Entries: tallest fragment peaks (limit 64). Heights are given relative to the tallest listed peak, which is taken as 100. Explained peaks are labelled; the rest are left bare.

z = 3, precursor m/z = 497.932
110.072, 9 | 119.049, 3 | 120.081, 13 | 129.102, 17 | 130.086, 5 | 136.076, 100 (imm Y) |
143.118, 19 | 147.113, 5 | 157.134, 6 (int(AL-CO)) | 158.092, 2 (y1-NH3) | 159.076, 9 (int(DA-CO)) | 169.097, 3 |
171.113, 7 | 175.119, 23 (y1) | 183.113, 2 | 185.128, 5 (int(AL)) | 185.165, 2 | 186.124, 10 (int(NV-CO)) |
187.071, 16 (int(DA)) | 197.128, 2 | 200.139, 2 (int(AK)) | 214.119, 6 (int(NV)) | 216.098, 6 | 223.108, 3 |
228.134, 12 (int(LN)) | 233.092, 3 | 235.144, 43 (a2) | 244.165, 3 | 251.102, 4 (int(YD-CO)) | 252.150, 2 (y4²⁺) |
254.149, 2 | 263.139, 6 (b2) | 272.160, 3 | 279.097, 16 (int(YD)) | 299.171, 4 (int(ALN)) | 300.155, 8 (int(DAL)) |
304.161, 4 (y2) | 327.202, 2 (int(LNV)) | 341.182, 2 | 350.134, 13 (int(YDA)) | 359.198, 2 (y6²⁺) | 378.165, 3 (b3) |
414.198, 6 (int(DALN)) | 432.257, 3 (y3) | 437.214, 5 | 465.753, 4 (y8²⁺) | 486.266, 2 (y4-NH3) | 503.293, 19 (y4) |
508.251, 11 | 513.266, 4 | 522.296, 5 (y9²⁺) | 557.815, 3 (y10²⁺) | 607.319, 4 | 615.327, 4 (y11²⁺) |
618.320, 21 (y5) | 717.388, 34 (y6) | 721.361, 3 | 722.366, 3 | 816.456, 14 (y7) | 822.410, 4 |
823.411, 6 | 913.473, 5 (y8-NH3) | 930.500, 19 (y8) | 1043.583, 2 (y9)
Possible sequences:
1. VYDALNVVDAKER, 99%
Modified residues: none; Explained intensity: 75%; Protein: ATP synthase subunit beta (atpD, B6EHG4); Location: 26-38; Taxon: Aliivibrio salmonicida; Measured neutral mass: 1490.774 Da

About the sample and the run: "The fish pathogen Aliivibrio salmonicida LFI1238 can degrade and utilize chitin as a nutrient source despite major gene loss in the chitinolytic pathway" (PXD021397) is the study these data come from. The sample originates from Aliivibrio salmonicida LFI1238. Protease used: trypsin. The peptide ions were fragmented by HCD; the mass spectrometer was Q Exactive.